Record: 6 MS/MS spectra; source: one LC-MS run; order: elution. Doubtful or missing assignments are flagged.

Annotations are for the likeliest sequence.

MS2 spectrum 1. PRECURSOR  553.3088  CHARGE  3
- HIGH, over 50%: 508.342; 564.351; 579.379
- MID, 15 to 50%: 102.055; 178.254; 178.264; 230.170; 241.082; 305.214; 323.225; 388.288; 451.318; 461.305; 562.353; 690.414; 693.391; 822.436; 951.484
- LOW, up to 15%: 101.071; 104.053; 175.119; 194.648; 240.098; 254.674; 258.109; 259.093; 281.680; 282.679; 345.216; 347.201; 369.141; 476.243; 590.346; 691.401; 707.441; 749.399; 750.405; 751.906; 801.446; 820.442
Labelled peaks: 508.342 -> y2, 579.379 -> y3, 564.351 -> b2, 305.214 -> cleaved tag, 451.318 -> y1, 693.391 -> b3, 102.055 -> imm E, 690.414 -> y4-NH3, 951.484 -> b5, 241.082 -> internal EE-H2O, 822.436 -> b4, 562.353 -> y3-NH3, 707.441 -> y4, 259.093 -> internal EE, 240.098 -> internal EQ-H2O, 347.201 -> b3^2, 281.680 -> y3-NH3^2, 254.674 -> y2^2, 820.442 -> internal K(+304.21)EEE, 476.243 -> b5^2, 258.109 -> internal EQ, 101.071 -> imm Q, 282.679 -> b2^2, 104.053 -> imm M
Assignment: MK(+304.21)EEEQAGK(+304.21), very strong, 99%
PTMs: a TMTpro tag on K2 and a TMTpro tag on K9 | Elemental formula: C58[13C]14H122N14[15N]4O23S | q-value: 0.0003 | Organism: Mus musculus

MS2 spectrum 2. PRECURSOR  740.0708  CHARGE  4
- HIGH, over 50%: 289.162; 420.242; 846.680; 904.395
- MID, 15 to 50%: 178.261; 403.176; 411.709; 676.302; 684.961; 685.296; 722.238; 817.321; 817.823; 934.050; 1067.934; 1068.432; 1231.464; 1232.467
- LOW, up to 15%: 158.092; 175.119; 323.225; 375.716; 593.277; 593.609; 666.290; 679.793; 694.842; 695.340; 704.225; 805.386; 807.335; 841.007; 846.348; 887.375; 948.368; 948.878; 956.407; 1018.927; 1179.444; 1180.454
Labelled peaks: 904.395 -> y9, 420.242 -> b1, 846.680 -> y22^3+i, 289.162 -> y3, 411.709 -> b4^2, 685.296 -> b14^3+i, 1068.432 -> y19^2+i, 403.176 -> internal MRD, 684.961 -> b14^3, 676.302 -> y7, 1067.934 -> y19^2, 593.609 -> b12^3+i, 175.119 -> y1, 805.386 -> b4-NH3, 1180.454 -> y11+i, 695.340 -> b9-NH3^2+i, 1179.444 -> y11, 846.348 -> y22^3, 694.842 -> b9-NH3^2, 887.375 -> y9-NH3, 807.335 -> y8, 158.092 -> y1-NH3, 593.277 -> b12^3
Assignment: (+304.21)-DMRDPAVC(+57.02)RPC(+57.02)DC(+57.02)DPMGSQDGGR selected as M+1, strong, 90%
PTMs: a TMTpro tag on the N-terminus, carbamidomethylation on C8, carbamidomethylation on C11 and carbamidomethylation on C13 | Elemental formula: C108[13C]7H187N37[15N]2O42S5 | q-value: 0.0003 | Organism: Mus musculus

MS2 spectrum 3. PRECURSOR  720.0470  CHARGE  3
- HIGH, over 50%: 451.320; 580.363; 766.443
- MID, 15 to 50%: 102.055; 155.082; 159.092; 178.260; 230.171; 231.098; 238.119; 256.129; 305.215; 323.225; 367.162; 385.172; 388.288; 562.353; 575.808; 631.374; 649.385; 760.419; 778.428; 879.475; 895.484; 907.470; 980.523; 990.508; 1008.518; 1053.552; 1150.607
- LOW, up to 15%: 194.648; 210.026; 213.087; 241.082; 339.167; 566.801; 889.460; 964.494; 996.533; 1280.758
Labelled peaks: 451.320 -> y1, 580.363 -> y2, 766.443 -> y3, 1008.518 -> b6, 907.470 -> b5, 1150.607 -> y7, 385.172 -> internal ETPG, 631.374 -> b3-H2O, 305.215 -> cleaved tag, 575.808 -> y7^2, 778.428 -> b4, 238.119 -> internal TPG-H2O, 562.353 -> y2-H2O, 649.385 -> b3, 155.082 -> internal PG, 895.484 -> y4, 102.055 -> a1, 256.129 -> internal TPG, 990.508 -> b6-H2O, 1053.552 -> y6, 980.523 -> a6, 231.098 -> internal ET, 159.092 -> imm W, 879.475 -> a5, 760.419 -> b4-H2O, 213.087 -> internal ET-H2O, 566.801 -> y7-H2O^2, 889.460 -> b5-H2O, 996.533 -> y5
Assignment: ESK(+304.21)EETPGTEWEK(+304.21), very strong, 99%
PTMs: a TMTpro tag on K3 and a TMTpro tag on K13 | Elemental formula: C82[13C]14H150N18[15N]4O33 | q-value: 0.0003 | Organism: Mus musculus

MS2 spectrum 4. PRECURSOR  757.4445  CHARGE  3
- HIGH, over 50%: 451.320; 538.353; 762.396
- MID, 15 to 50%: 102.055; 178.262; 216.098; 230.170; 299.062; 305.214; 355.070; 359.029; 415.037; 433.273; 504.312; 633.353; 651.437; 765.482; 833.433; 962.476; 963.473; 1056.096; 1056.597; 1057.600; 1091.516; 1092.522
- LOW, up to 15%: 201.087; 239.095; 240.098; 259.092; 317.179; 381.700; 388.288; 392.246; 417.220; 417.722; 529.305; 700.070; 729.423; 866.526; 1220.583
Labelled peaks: 451.320 -> y1, 305.214 -> cleaved tag, 102.055 -> imm E, 392.246 -> b1, 729.423 -> b4, 529.305 -> b2
Assignment: (+304.21)-SHTVWEK(+304.21)ENVK(+304.21) selected as M+1, moderate, 70%

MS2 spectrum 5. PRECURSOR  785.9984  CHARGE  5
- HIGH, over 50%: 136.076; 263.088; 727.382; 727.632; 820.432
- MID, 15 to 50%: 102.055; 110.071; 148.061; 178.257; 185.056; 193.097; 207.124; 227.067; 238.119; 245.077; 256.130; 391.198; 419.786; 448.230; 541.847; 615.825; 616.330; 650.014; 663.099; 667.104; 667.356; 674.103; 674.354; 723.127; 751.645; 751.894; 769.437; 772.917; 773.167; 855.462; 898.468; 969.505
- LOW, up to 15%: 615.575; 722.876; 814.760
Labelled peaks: 136.076 -> imm Y, 820.432 -> b16^3, 263.088 -> y2, 148.061 -> y1, 541.847 -> b4^2, 855.462 -> b10^2, 769.437 -> b8^2, 419.786 -> b2^2, 245.077 -> y2-H2O, 110.071 -> imm H, 650.014 -> b12^3, 969.505 -> b20^3, 898.468 -> b18^3, 102.055 -> imm E, 238.119 -> internal PTG-H2O, 616.330 -> b11^3, 448.230 -> internal NPHV, 256.130 -> internal PTG
Assignment: (+304.21)-TK(+304.21)PFPWGDGN(+0.98)HTLFHNPHVNPLPTGYEDE, weak, 40% or (+304.21)-TK(+304.21)PFPWGDGNHTLFHNPHVNPLPTGYEDE selected as M+1, very weak, 35%
Deamidation and a 13C precursor both add about 1 Da.

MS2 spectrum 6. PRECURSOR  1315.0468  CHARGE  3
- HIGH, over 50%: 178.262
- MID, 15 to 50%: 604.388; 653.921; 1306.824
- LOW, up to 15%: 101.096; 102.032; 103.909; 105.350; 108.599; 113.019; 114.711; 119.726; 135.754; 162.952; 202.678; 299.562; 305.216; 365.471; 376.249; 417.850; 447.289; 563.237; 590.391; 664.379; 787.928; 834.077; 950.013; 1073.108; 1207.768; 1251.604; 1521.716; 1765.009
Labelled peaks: 653.921 -> b8^2, 604.388 -> b7^2, 1306.824 -> b8, 1207.768 -> b7, 664.379 -> y6, 305.216 -> cleaved tag, 447.289 -> b2, 1251.604 -> y12-CH4SO, 376.249 -> b1
Assignment: (+304.21)-AALSAGK(+304.21)VPPETIDSVIVGNVM(+15.99)QSSSDAAYLAR selected as M+1, weak, 55%

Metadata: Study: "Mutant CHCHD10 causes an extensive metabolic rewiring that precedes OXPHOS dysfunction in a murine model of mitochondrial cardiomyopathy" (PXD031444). Derived from Mus musculus. Sample conditions: material: heart. The proteins were cleaved with trypsin. Note that the data were acquired on Orbitrap Fusion Lumos with HCD fragmentation.